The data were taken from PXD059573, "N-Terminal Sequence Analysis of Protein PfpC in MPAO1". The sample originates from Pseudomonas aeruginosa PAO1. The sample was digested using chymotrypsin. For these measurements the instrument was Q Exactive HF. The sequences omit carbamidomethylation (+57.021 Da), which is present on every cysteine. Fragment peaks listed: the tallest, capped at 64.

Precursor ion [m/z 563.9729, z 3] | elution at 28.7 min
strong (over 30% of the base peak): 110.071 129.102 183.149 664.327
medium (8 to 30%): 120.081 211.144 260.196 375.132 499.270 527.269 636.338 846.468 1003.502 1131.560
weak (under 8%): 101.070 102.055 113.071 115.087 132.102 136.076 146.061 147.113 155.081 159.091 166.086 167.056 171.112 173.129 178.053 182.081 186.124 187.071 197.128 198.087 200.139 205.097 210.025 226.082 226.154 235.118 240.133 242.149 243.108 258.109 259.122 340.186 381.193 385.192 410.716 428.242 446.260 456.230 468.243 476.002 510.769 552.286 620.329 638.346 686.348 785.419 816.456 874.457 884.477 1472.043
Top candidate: RNNAAHPIEQIGEKL
Confidence: confident, 99%
Mods: none
Elemental formula: C72H120N24O23
Calculated mass: 1688.8958 Da
Share of listed intensity explained: 45%
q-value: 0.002
Source protein: Ketol-acid reductoisomerase (NADP(+)) (ilvC, Q9HVA2)
Species: Pseudomonas aeruginosa
Specificity: one end was not made by the enzyme
Assignments: 101.07 = imm(Q), 102.06 = imm(E), 110.07 = imm(H), 132.10 = y(1), 260.20 = y(2), 340.19 = internal PIE, 381.19 = b(7)^2, 385.19 = b(3), 446.26 = y(4), 456.23 = b(4), 468.24 = internal PIEQ, 499.27 = a(5), 527.27 = b(5), 638.35 = internal PIEQIG, 664.33 = b(6), 816.46 = y(7), 846.47 = a(8), 874.46 = b(8), 1003.50 = b(9), 1131.56 = b(10)